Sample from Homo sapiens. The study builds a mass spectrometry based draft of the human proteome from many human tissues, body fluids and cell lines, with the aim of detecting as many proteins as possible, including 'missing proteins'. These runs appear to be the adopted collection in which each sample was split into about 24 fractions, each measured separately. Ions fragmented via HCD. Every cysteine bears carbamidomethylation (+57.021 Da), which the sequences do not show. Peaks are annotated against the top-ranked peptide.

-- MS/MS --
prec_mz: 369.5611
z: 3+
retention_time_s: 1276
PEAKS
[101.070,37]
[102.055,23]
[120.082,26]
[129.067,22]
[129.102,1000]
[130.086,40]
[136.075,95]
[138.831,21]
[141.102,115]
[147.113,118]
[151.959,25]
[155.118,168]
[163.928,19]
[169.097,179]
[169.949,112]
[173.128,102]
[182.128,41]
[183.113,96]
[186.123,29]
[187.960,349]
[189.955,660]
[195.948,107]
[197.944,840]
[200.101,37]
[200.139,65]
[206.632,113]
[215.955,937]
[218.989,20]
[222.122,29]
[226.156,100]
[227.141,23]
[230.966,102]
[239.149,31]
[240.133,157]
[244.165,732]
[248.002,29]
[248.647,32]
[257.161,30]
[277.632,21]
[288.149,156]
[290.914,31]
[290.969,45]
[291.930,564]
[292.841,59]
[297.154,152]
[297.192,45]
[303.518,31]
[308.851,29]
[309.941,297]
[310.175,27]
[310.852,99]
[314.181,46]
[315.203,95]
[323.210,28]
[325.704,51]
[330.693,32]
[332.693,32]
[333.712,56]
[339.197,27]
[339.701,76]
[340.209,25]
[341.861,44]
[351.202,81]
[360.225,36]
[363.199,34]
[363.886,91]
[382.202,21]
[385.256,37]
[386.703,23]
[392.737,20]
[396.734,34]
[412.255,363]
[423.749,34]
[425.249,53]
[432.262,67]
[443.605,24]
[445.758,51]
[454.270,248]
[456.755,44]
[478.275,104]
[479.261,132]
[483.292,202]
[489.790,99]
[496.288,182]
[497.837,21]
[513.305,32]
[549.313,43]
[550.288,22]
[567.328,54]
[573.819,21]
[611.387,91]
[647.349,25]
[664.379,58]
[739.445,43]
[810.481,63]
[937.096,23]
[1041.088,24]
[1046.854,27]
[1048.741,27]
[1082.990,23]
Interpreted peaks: y1+ +K = 147.113, y2+ +P = 244.165, y3+ +A = 315.203, y4+ +P = 412.255, y4++ = 206.632, y5+ +A = 483.292, y6+ +K = 611.387, y7+ +Q = 739.445, y8+ +A = 810.481, y9++ +P = 454.270, y10++ +A = 489.790, b2+ +KA = 200.139, b3+ +P = 297.192, b5+ +AQ = 496.288, b5++ = 248.647, b9++ = 432.262, y1-H2O+ = 129.102, y1-NH3+ = 130.086, y2-H2O+ = 226.156, y2-NH3+ = 227.141, y9-NH3++ = 445.758, b2-H2O+ = 182.128, b2-NH3+ = 183.113, b4-NH3+ = 351.202, b5-H2O+ = 478.275, b5-NH3+ = 479.261, b5-NH3++ = 240.133, b7-NH3++ = 339.701, b9-NH3++ = 423.749, precursor-NH3+++ = 363.886, internal PAQ = 297.154, internal PAQK = 425.249, immonium Q = 101.070
Match: KAPAQKAPAPK (almost certain)
Mods: none
Calculated mass: 1105.6608 Da
Share of listed intensity explained: 43%
Source protein: Large ribosomal subunit protein eL14 (RPL14, P50914)
Residues: 199-209
Taxon: Homo sapiens